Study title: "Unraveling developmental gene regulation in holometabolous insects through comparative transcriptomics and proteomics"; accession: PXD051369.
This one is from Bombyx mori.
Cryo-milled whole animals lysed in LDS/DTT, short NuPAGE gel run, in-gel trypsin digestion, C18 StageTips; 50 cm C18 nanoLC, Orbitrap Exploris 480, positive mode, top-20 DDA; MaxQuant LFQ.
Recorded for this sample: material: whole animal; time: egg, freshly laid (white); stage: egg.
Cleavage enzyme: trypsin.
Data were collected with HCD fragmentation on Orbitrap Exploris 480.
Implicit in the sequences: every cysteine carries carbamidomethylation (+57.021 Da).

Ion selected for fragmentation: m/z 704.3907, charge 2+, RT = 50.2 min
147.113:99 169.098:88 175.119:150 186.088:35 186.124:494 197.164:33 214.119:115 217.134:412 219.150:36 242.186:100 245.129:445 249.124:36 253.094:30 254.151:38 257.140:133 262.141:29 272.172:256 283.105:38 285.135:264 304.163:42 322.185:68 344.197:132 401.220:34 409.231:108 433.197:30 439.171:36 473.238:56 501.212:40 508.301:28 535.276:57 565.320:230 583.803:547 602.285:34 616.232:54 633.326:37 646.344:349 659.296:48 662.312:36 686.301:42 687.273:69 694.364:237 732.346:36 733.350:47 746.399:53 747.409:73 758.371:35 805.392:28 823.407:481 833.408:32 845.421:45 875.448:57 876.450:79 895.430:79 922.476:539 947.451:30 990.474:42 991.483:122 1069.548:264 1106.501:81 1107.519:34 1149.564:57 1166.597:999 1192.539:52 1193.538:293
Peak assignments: y1 +R 175.119 | y2 +P 272.172 | y3 +H 409.231 | y4 +V 508.301 | y5 +G 565.320 | y6 +E 694.364 | y7 +E 823.407 | y8 +V 922.476 | y9 +F 1069.548 | y9 2+ 535.276 | y10 +P 1166.597 | y10 2+ 583.803 | b2 +LK 242.186 | y7-H2O 805.392 | y10-NH3 1149.564 | internal PF-CO 217.134 | internal PF 245.129 | internal PFV 344.197 | internal PFVE 473.238 | internal PFVEE 602.285
Suggested sequence: LKPFVEEGVHPR [0.99]
Modified residues: none | Chemical formula: C65H102N18O17 | Matched intensity: 59% | Protein match: T-complex protein 1 subunit eta (A0A8R2APR7) | Precursor neutral mass: 1406.767 Da | Order not shown by the fragments: L1-K2